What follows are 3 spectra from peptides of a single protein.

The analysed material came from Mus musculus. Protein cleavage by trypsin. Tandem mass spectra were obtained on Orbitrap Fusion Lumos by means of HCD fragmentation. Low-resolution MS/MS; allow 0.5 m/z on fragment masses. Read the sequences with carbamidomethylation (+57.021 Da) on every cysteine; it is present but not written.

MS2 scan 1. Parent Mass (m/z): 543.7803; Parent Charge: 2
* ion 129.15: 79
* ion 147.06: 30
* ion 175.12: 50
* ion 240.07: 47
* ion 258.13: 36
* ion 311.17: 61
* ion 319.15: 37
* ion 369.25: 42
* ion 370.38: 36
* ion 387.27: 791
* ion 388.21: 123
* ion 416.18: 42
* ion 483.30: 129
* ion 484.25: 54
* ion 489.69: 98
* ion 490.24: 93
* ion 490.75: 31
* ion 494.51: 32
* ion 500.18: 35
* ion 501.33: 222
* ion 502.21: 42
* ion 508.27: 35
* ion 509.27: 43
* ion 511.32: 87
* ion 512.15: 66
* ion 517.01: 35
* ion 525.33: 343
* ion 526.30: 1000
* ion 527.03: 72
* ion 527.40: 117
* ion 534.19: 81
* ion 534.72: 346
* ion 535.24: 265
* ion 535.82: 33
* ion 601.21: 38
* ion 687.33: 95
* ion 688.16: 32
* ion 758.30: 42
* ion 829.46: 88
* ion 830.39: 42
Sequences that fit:
* EQAAGETPRK: 99%
Peak annotations: 129.15: y1-H2O, 147.06: y1, 240.07: b2-H2O, 258.13: b2, 311.17: b3-H2O, 483.30: y4-H2O, 501.33: y4, 502.21: y4 13C, 534.72: precursor-H2O²⁺, 687.33: b7 or y6, 758.30: y7, 829.46: y8, 830.39: y8 13C

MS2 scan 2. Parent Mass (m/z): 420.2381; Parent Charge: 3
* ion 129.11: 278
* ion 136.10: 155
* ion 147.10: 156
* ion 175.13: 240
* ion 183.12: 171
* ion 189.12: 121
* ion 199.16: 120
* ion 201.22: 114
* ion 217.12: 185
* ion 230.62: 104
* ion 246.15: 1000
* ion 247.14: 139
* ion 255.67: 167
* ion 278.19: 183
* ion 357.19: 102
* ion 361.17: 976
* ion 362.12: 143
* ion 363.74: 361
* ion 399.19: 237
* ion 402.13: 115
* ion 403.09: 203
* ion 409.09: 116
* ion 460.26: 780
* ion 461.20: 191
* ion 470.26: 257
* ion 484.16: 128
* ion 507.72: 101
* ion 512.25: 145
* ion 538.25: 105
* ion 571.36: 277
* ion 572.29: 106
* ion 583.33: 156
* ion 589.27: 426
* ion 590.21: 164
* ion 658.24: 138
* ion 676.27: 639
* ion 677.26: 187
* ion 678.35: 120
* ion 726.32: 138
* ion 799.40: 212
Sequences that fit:
* VKELLSEVDAR: 99%
Peak annotations: 175.13: y1, 230.62: y4²⁺, 246.15: y2, 357.19: b3, 361.17: y3, 362.12: y3 13C, 460.26: y4, 461.20: y4 13C, 470.26: b4, 583.33: b5, 589.27: y5, 590.21: y5 13C, 676.27: y6, 677.26: y6 13C, 799.40: b7

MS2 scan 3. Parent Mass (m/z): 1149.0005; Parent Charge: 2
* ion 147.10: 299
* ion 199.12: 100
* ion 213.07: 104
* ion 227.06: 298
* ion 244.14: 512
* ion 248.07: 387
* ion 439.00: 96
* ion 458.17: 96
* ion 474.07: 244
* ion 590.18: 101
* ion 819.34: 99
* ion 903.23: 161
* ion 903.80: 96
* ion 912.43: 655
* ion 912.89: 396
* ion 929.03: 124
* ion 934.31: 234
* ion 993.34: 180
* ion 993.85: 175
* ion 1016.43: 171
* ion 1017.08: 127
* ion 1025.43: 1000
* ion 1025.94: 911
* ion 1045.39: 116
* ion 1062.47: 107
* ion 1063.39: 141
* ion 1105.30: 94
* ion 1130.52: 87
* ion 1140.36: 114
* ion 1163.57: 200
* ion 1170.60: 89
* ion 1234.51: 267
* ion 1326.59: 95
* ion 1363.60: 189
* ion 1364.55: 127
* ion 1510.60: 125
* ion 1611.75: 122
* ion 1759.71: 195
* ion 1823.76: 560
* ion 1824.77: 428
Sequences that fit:
* SCPEPDTFEATQDDM[Oxidation]VTLPK: 99%
Peak annotations: 147.10: y1, 227.06: y2-NH3, 244.14: y2, 248.07: b2, 458.17: y4, 474.07: b4, 819.34: y7, 912.43: y16²⁺, 934.31: b8, 1016.43: y18-H2O²⁺, 1025.43: y18²⁺, 1045.39: b9-H2O, 1062.47: y9, 1063.39: b9, 1105.30: y19²⁺, 1163.57: y10, 1234.51: y11, 1363.60: y12, 1364.55: y12 13C, 1510.60: y13, 1611.75: y14, 1823.76: y16, 1824.77: y16 13C

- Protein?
  SH2 domain-containing protein 3C (Sh2d3c, Q9QZS8).

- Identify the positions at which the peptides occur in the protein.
  SCPEPDTFEATQDDMVTLPK (43-62), EQAAGETPRK (502-511), VKELLSEVDAR (572-582).

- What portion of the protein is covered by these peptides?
  The protein has 854 residues and they cover 41 of them (5%).